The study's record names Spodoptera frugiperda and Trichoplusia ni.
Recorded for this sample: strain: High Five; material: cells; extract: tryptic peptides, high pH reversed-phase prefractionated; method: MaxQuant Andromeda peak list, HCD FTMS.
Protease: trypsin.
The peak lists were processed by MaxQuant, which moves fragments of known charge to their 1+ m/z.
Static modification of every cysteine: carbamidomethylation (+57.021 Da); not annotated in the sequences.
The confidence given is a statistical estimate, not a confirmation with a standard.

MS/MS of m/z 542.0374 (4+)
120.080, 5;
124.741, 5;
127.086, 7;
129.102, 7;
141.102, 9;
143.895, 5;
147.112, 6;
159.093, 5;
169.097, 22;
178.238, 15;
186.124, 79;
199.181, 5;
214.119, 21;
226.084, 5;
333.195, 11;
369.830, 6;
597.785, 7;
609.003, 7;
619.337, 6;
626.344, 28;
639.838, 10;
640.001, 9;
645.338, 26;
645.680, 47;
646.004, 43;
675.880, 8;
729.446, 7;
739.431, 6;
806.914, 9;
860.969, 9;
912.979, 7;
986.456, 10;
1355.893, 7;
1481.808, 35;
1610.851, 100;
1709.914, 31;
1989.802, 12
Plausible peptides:
1) NVQNVEMIRDNIIHGVWK - 0.99
Modifications: none; Precursor error: -0.3 ppm; Share of listed intensity explained: 54%; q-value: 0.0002; From protein: EKC/KEOPS complex subunit TPRKB-like (LOC113508099, A0A7E5X2H7); Protein positions: 29-46; Order not shown by the fragments: N1-V2, Q3-N4, R9-I12, H14-V16
Ion assignments:
y1-H2O	129.102
y1	147.112
immonium W	159.093
a2	186.124
b2	214.119
y2	333.195
y10++	619.337
y5	626.344
y11++	675.880
y6	739.431
y12	1481.808
y13	1610.851
y14	1709.914